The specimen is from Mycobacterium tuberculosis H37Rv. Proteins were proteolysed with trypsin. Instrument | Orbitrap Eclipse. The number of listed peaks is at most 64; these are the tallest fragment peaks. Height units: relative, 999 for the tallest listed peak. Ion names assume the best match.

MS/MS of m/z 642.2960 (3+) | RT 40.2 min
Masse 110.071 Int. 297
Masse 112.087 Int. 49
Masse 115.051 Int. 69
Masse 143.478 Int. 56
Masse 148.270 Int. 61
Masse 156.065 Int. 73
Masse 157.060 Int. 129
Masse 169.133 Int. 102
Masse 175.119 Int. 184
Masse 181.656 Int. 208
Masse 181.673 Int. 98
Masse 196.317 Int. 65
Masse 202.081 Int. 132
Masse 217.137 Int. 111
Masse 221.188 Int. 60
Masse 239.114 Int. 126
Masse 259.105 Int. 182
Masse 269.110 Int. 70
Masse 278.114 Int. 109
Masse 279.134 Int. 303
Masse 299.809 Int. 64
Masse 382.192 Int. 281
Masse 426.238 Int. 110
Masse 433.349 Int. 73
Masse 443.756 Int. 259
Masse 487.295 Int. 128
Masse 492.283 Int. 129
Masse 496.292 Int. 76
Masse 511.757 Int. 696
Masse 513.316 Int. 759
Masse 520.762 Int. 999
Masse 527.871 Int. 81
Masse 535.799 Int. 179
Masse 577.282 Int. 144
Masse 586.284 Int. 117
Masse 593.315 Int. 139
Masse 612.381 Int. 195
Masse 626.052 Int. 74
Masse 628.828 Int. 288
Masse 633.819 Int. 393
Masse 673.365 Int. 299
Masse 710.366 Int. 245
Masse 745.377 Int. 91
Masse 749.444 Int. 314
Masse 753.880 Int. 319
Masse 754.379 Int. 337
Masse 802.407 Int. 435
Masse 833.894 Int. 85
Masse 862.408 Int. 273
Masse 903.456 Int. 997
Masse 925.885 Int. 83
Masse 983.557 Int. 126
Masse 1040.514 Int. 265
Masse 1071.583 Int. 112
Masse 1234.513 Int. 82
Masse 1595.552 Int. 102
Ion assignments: 175.119 y1, 513.316 y4, 612.381 y5, 749.444 y6, 443.756 y7++, 983.557 y8, 492.283 y8++, 535.799 y9++, 593.315 y10++, 628.828 y11++, 710.366 y12++, 753.880 y13++, 833.894 y14++, 862.408 y15++, 202.081 b2, 259.105 b3, 496.292 y4-NH3, 110.071 immonium H, 112.087 immonium R-NH3, 754.379 y13++ iso1
Suggested sequence: SNGC[Carbamidomethyl]SYADSPHHVPIQR
Confidence: very high
Modified residues: carbamidomethylation on C4
Explained intensity: 39%
Backbone bonds with an ion: 13 of 16
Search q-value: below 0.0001
From protein: Conserved protein (Rv2315c, P71897)
Species: Mycobacterium tuberculosis
Residues whose order the peaks leave open: S1-N2, P14-Q16
Probably mixed in: LMHTEGEIAGAR (2+, m/z 642.82): 382.192 b3, 673.365 y7, 802.407 y8, 903.456 y9, 1040.514 y10